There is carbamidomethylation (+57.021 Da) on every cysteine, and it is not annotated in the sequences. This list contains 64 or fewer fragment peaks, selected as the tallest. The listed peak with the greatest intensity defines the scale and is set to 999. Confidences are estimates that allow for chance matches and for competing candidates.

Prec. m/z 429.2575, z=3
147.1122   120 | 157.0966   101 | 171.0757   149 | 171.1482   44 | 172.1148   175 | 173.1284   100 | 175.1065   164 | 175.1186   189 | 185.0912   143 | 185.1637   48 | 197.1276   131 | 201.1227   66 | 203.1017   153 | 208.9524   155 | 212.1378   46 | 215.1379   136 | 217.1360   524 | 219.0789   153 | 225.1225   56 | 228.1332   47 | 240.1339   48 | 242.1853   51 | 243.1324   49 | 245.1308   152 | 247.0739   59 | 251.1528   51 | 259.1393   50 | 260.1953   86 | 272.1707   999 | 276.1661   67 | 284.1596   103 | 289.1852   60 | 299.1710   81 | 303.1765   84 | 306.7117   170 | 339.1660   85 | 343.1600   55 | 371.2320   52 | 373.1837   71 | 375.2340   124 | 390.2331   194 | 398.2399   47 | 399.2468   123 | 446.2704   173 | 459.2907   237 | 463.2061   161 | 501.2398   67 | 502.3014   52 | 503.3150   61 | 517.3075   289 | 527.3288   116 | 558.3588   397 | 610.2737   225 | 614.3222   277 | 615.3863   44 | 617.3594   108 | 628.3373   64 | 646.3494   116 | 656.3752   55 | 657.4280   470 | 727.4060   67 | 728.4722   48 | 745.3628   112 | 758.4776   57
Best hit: RKLELEAAVTR
ID confidence: 90%
Not ruled out: none
Mass error: -0.6 ppm
Cleavages seen: 7 of 10
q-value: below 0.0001
From protein: HAUS augmin-like complex subunit 5 (HAUS5, O94927)
Residues: 76-86
Species: Homo sapiens
Neutral mass: 1284.751 Da
Order taken from the database: R1-E4
Peaks accounted for:
517.3075,y5
175.1186,y1
446.2704,y4
375.2340,y3
527.3288,b4
646.3494,y6
276.1661,y2
628.3373,y6-18
259.1393,y2-17
Probably mixed in: ELNITAAK, charge 2, m/z 430.25; its peaks: y1 147.1122, b2 243.1324, y3 289.1852, y4 390.2331, y5 503.3150, y6 617.3594

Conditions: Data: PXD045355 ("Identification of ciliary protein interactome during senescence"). The sample was obtained from Homo sapiens. Sample details: strain: RPTEC/TERT1; material: renal proximal tubular epithelial cells; genotype: APEX2 only; extract: streptavidin enrichment of biotinylated proteins. The protease used was trypsin. Spectrometer: Q Exactive.